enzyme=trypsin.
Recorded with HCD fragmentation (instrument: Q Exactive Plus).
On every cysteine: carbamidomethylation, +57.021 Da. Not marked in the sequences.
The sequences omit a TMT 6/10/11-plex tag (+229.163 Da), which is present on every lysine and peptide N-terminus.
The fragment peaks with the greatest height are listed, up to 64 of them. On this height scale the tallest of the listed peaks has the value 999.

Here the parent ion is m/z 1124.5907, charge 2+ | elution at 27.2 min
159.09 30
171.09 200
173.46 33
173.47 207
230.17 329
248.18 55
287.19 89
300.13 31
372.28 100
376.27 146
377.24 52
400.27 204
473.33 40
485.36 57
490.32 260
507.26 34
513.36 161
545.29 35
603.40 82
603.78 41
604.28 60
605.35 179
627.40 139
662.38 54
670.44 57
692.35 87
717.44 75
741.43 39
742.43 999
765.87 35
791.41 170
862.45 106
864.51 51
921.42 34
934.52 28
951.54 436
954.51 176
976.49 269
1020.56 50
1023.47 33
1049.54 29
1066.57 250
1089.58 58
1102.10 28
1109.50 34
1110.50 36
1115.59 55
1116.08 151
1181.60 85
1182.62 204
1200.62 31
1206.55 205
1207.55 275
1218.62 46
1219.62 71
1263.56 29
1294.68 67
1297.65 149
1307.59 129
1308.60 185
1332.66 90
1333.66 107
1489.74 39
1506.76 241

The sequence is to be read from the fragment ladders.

Precursor (2+) at m/z 1124.5907: neutral mass 2247.167 Da.

y series, read from the C-terminus, beginning at water plus a proton (19.018):
y1 376.27: +357.25 = K(+229.16)
y2 490.32: +114.05 = N
y3 603.40: +113.08 = L/I
y4 717.44: +114.04 = N
y5 864.51: +147.07 = F
y6 951.54: +87.03 = S
y7 1066.57: +115.03 = a gap consistent with D
y8 1181.60: +115.03 = D
y9 1294.68: +113.08 = L/I
y11 1506.76: +212.08 = possibly D + P (order not shown)
The last y ion falls 741.41 short of MH+, which corresponds to a stretch of undetermined residues

b series, read from the N-terminus, beginning at a proton (1.007):
b1 287.19: +286.18 = G with the terminal +229.16
b2 400.27: +113.08 = L/I
b3 513.36: +113.09 = L/I
b4 627.40: +114.04 = N
b5 742.43: +115.03 = D
b7 954.51: +212.08 = possibly D + P (order not shown)
b9 1182.62: +228.11 = possibly D + L/I, or E + V, or M + P (order not shown)
b10 1297.65: +115.03 = a gap consistent with D

That gives GLLND<gap 212.08>LD<gap 115.03>SFNLNK; these steps do not settle the rest. Read L as L or I.

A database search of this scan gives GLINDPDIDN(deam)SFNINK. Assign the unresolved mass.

212.08 Da is PD, whose residues add up to 212.080.
115.03 Da is N(deam), whose residues add up to 115.027.
Calculated mass 2247.179 Da; observed 2247.167 Da.

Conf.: almost certain, 99%
Ions assigned: 230.17 -> intact tag | 287.19 -> b1 | 372.28 -> a2 | 376.27 -> y1 | 400.27 -> b2 | 485.36 -> a3 | 490.32 -> y2 | 513.36 -> b3 | 603.40 -> y3 | 627.40 -> b4 | 717.44 -> y4 | 742.43 -> b5 | 864.51 -> y5 | 934.52 -> y6-NH3 | 951.54 -> y6 | 954.51 -> b7 | 1049.54 -> y7-NH3 | 1066.57 -> y7 | 1115.59 -> prec-H2O²⁺ | 1116.08 -> prec-NH3²⁺ | 1181.60 -> y8 | 1182.62 -> b9 | 1294.68 -> y9 | 1297.65 -> b10 | 1489.74 -> y11-NH3 | 1506.76 -> y11